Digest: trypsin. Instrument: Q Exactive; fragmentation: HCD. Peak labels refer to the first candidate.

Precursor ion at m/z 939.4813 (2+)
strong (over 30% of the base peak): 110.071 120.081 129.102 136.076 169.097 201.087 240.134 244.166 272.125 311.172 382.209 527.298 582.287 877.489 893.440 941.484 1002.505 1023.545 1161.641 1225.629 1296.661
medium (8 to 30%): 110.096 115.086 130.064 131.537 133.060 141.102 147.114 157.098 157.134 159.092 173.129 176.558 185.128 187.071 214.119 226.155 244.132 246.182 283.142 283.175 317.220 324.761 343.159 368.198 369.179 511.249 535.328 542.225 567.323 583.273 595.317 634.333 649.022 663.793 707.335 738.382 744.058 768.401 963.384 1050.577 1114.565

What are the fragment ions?
147.11 y1 +K, 244.17 y2 +P, 527.30 y4 +PW, 941.48 y8, 1225.63 y12, 1296.66 y13 +A, 768.40 y16++ +PAA, 201.09 b2 +AE, 272.13 b3 +A, 343.16 b4 +A, 511.25 b6 +PA, 582.29 b7 +A, 129.10 y1-H2O, 226.16 y2-H2O, 877.49 y8-CH4SO, 1161.64 y12-CH4SO, 244.13 a3, 214.12 int(AAA), 240.13 int(AAP), 311.17 int(AAPA), 369.18 int(EAAP), 159.09 imm. W

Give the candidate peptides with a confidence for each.
AEAAPAAAGGGLPGM[Oxidation]LPWPK [confident, 99%]

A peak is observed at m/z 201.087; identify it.
m/z 201.087 = b2; the first 2 residues (AE), charge 1+.

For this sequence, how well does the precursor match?
Error -1.3 ppm vs. calculated m/z 939.4826.